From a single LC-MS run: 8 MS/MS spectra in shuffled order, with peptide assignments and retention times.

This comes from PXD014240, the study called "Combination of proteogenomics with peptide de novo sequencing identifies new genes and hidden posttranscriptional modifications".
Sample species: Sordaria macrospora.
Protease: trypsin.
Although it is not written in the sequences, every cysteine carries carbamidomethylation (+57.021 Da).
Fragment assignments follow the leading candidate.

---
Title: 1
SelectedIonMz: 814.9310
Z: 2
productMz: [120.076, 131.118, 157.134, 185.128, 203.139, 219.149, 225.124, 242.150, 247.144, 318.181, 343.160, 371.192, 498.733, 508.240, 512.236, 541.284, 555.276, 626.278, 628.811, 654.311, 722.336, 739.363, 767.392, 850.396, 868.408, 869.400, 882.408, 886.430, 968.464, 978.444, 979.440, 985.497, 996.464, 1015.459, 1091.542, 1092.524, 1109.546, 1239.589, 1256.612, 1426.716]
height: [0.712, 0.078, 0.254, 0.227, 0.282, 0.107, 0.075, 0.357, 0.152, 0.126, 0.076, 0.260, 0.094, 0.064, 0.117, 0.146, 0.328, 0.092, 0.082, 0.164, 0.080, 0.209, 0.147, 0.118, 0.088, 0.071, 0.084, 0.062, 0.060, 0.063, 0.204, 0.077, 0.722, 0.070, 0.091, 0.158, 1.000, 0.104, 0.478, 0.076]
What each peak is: y2-H2O 185.128, y2 203.139, int. FV-CO 219.149, b2-NH3 225.124, b2 242.150, int. FV 247.144, int. FVA 318.181, int. LDN 343.160, b3 371.192, int. PDALD 512.236, int. PDALDN 626.278, b6 654.311, b7 767.392, a9 968.464, b9-H2O 978.444, b9-NH3 979.440, b9 996.464, b10-H2O 1091.542, b10-NH3 1092.524, b10 1109.546, b11-NH3 1239.589, b11 1256.612, b13 1426.716
Best match: LQEPDALDNIFVAIA
Confidence: secure, 99%
Elution time: 111.7 minutes

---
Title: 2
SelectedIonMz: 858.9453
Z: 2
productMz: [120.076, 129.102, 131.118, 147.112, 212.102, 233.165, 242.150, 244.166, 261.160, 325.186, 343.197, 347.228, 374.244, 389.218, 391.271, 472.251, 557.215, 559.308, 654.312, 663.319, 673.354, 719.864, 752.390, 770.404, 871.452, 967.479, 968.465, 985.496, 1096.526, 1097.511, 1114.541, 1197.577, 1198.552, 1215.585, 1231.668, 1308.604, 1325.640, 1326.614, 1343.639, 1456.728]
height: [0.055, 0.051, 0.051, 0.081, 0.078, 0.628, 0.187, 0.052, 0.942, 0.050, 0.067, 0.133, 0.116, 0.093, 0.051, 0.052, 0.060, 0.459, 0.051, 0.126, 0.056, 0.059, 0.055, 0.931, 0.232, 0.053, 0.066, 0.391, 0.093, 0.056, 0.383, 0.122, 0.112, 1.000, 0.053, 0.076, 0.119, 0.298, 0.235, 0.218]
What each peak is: y1-H2O 129.102, y1 147.112, int. PN 212.102, a2 233.165, int. IQ 242.150, b2 261.160, int. IQT-H2O 325.186, int. IQT 343.197, y3 347.228, b3 374.244, int. FIQ 389.218, y5 559.308, y12-H2O^2 663.319, y6 673.354, y13-H2O^2 719.864, y7-H2O 752.390, y7 770.404, y8 871.452, y9-H2O 967.479, y9-NH3 968.465, y9 985.496, y10-H2O 1096.526, y10-NH3 1097.511, y10 1114.541, y11-H2O 1197.577, y11-NH3 1198.552, y11 1215.585, y12-H2O 1325.640, y12-NH3 1326.614, y12 1343.639, y13 1456.728
Best match: IFIQTENTPNPDSLK
Confidence: secure, 99%
Elution time: 50.2 minutes

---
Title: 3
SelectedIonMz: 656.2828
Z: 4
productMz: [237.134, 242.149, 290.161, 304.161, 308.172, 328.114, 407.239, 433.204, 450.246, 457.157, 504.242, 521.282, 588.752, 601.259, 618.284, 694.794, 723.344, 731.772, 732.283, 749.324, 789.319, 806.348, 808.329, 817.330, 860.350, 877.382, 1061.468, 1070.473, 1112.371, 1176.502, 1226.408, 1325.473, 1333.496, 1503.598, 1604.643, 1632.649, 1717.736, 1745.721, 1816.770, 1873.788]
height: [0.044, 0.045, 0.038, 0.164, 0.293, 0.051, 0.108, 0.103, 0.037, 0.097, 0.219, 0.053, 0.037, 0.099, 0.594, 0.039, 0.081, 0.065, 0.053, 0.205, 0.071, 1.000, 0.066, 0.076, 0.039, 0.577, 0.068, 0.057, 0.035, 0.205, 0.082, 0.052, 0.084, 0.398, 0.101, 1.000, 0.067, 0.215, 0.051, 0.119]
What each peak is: int. VH 237.134, int. LAG 242.149, b3-H2O 290.161, y2 304.161, b3 308.172, int. DPD 328.114, b4 407.239, y3 433.204, int. VHVN 450.246, int. PDDE 457.157, y4 504.242, b5 521.282, b12^2 588.752, y5-NH3 601.259, y5 618.284, b14^2 694.794, b7 723.344, y6 749.324, y7-NH3 789.319, y7 806.348, y8-NH3 860.350, y8 877.382, b11 1061.468, b12 1176.502, b15 1503.598, b16 1632.649, a17 1717.736, b17 1745.721, b18 1816.770, b19 1873.788
Best match: AVHVNSN(+0.98)GSGHDPDDELAGMNAEER
Confidence: probable, 95%
Elution time: 30.4 minutes

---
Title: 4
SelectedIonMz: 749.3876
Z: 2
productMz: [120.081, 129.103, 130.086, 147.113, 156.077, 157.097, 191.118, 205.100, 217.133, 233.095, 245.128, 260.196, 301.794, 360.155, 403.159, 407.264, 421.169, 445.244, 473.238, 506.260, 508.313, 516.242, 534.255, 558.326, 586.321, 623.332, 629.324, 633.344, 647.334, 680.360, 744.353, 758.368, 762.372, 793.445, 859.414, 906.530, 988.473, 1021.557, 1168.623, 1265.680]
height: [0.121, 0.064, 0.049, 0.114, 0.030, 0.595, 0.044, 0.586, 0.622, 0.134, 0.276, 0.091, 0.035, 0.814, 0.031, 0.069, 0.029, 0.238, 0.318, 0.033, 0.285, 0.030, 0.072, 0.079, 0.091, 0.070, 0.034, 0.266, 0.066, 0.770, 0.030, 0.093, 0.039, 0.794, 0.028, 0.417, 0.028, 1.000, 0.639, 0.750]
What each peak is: immonium F 120.081, y1-H2O 129.103, y1-NH3 130.086, y1 147.113, a2 205.100, int. PF-CO 217.133, b2 233.095, int. PF 245.128, y2 260.196, int. PFD 360.155, y3 407.264, int. GDTF 421.169, int. PFDI 473.238, y4 508.313, int. PFDIL 586.321, y11^2 633.344, y6 680.360, y7 793.445, y8 906.530, y9 1021.557, y10 1168.623, y11 1265.680
Best match: TMPFDILGDTFLK
Confidence: secure, 99%
Elution time: 99.0 minutes

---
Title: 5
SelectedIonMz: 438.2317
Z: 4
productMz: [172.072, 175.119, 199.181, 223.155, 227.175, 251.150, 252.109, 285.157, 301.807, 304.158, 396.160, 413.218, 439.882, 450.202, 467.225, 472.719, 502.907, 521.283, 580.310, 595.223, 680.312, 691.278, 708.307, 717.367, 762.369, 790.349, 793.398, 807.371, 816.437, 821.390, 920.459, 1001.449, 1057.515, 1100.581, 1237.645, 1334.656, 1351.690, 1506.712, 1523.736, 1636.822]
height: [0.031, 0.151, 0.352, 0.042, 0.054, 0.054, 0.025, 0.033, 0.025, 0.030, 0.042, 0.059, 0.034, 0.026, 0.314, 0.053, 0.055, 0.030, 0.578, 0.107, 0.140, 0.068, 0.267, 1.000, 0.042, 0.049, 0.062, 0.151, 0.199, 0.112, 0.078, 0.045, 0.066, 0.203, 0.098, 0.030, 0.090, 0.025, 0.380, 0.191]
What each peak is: int. GN 172.072, y1 175.119, a2 199.181, int. HL-CO 223.155, b2 227.175, int. HL 251.150, int. NH 252.109, int. GNI 285.157, y2 304.158, y10^3 413.218, y3-NH3 450.202, y3 467.225, y4 580.310, y5 717.367, y13^2 762.369, a8 793.398, y6 816.437, b8 821.390, y9 1100.581, y10 1237.645, y11-NH3 1334.656, y11 1351.690, y13-NH3 1506.712, y13 1523.736, y14 1636.822
Best match: LLGDNHGNIVHLYER
Confidence: secure, 99%
Elution time: 37.6 minutes

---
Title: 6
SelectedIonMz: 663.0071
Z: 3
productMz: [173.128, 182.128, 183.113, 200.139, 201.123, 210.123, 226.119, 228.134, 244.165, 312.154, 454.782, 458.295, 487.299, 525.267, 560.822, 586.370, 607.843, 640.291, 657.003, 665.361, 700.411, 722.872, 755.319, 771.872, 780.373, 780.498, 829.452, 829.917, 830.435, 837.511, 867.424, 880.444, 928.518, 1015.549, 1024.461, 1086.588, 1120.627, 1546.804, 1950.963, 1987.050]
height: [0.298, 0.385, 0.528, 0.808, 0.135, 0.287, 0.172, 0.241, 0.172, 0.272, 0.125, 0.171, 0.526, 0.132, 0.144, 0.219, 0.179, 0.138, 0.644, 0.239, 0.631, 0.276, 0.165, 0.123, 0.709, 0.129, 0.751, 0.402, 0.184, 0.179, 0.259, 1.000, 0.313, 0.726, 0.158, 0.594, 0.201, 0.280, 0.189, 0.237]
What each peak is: int. VT-CO 173.128, int. VT-H2O 183.113, a2 200.139, int. VT 201.123, b2-H2O 210.123, b2 228.134, y2 244.165, b3-NH3 312.154, y4 487.299, b5-H2O 525.267, y5 586.370, y11^2 607.843, b6-H2O 640.291, precursor-H2O^3 657.003, y12^2 665.361, y6 700.411, y13^2 722.872, b7-H2O 755.319, y14-NH3^2 771.872, y14^2 780.373, y7 829.452, y15^2 829.917, y16^2 880.444, y8 928.518, y9 1015.549, y10 1086.588
Best match: QVTVDDN(+0.98)KASVENVSRPK
Confidence: secure, 99%
Elution time: 18.5 minutes

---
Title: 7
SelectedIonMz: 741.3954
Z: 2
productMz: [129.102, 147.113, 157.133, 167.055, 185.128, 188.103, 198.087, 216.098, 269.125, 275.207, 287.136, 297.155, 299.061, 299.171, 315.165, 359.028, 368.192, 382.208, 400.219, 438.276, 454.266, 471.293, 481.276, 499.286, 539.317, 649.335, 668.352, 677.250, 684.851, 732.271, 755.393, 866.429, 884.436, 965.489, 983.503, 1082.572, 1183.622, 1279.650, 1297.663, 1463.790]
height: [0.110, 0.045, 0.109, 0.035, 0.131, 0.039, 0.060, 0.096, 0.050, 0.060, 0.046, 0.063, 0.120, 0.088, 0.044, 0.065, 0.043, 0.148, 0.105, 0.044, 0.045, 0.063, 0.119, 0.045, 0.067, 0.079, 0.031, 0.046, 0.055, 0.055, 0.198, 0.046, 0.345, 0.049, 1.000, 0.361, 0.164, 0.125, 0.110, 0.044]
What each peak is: y1-H2O 129.102, y1 147.113, a2 157.133, b2 185.128, int. NT-CO 188.103, int. NT-H2O 198.087, int. NT 216.098, int. ANT-H2O 269.125, y2 275.207, int. ANT 287.136, int. NTV-H2O 297.155, b3 299.171, int. NTV 315.165, b4-H2O 382.208, b4 400.219, a5 471.293, b5-H2O 481.276, b5 499.286, y4 539.317, y11^2 649.335, y12^2 684.851, y6 755.393, y7-H2O 866.429, y7 884.436, y8-H2O 965.489, y8 983.503, y9 1082.572, y10 1183.622, y11-H2O 1279.650, y11 1297.663
Best match: LANTVVESETYKK
Confidence: secure, 99%
Elution time: 16.6 minutes

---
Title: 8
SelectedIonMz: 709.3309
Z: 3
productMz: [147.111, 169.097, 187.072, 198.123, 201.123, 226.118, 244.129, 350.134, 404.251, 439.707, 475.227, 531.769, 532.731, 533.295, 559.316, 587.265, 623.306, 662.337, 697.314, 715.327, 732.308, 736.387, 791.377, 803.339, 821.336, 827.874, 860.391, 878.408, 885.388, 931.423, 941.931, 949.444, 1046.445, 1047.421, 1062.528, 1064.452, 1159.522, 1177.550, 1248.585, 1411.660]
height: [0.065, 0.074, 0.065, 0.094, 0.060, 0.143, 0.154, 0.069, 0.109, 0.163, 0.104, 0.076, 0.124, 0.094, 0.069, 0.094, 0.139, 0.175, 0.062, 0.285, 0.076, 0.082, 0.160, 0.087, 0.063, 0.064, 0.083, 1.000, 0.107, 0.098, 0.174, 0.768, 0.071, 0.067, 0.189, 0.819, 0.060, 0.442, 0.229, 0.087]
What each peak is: y1 147.111, int. AD 187.072, b2-H2O 226.118, b2 244.129, int. YAD 350.134, y3 404.251, y8^2 475.227, y9^2 531.769, b9^2 532.731, y4 533.295, b5 587.265, y5 662.337, b6-H2O 697.314, b6 715.327, y6 791.377, y14^2 827.874, y7 878.408, y15^2 885.388, b8-H2O 931.423, y16^2 941.931, b9-H2O 1046.445, b9-NH3 1047.421, y9 1062.528, b9 1064.452, b10-H2O 1159.522, b10 1177.550, b11 1248.585, y12 1411.660
Best match: N(+0.98)KLDDQYADLASEEEKEK
Confidence: secure, 99%
Elution time: 36.4 minutes